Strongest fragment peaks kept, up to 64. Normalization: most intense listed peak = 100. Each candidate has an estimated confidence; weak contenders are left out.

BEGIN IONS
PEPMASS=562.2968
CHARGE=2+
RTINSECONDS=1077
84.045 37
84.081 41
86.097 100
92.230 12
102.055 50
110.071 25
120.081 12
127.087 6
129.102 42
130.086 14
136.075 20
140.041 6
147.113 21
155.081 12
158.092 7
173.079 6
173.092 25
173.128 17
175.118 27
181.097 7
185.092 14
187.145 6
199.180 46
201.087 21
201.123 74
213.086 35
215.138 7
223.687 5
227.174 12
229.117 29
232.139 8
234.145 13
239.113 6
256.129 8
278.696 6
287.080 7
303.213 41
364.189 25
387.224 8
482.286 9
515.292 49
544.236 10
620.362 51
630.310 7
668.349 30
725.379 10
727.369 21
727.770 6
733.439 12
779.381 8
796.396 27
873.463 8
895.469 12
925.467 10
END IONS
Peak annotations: y1 +R (175.118), y2 +G (232.139), y4 +HL (482.286), y6 +GE (668.349), y7 +Q (796.396), y8 +V (895.469), b2 +DI (229.117), b7 (779.381), y1-NH3 (158.092), a2 (201.123), imm. E-H2O (84.045), imm. L/I (86.097), imm. E (102.055), imm. H (110.071)
First choice: DIVQGEHLGR, probability 99%
Modifications: none
Theoretical neutral mass: 1122.5782 Da
Precursor mass error: +0.8 ppm
Backbone bonds with an ion: 7 of 9
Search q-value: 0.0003
Source protein: Tyrosine-protein kinase (JAK1, A0A8I3RS40)
Residues: 581-590
Measured neutral mass: 1122.579 Da

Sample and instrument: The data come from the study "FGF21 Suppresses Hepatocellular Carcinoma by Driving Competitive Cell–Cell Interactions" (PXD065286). Sample source (organism): Canis lupus familiaris. The sample: strain: MDCK; material: cells; genotype: FLAG-tagged ASK1 stable expression with tetracycline-inducible Scrib shRNA; extract: biotin switch, anti-FLAG immunoprecipitation of ASK1, trypsin digest. Proteins were cut into peptides with trypsin. The experiment used Q Exactive as its mass spectrometer.